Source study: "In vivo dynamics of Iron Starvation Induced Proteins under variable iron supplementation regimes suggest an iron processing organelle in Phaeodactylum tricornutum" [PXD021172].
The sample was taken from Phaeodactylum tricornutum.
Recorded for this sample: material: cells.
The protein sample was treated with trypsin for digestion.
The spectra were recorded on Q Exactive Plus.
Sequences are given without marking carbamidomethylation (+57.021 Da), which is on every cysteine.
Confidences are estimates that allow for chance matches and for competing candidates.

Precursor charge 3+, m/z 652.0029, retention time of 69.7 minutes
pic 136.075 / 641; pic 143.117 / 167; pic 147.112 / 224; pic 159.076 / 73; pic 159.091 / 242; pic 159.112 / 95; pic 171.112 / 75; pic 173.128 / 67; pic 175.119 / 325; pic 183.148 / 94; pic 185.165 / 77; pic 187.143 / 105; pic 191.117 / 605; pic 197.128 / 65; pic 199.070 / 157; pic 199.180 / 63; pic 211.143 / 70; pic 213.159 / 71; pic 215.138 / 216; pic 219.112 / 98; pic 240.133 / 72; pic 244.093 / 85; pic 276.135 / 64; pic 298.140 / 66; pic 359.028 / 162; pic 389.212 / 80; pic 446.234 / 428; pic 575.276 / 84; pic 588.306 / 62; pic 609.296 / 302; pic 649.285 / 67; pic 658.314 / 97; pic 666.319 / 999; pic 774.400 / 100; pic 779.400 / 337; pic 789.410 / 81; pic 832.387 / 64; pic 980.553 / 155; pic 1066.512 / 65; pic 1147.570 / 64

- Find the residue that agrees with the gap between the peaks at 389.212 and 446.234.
  Peak-to-peak difference 57.022; matches glycine (G), residue mass 57.021.

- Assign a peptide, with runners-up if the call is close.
  #1 AFGEGITLVDTALGYGNQK (0.99)

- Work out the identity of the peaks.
  136.075  Y immonium
143.117  internal GI-CO
147.112  y_1
171.112  internal GI
185.165  internal LV-CO
187.143  internal IT-CO
191.117  a_2
197.128  internal IT-H2O
213.159  internal LV
215.138  internal IT
219.112  b_2
244.093  internal GEG
276.135  b_3
389.212  y_3
446.234  y_4
575.276  b_6
609.296  y_5
649.285  y_6-NH3
658.314  b_7-H2O
666.319  y_6
779.400  y_7
789.410  b_8
1066.512  y_10
1147.570  y_11-H2O

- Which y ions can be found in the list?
  y1, y3, y4, y5, y6, y7 and y10.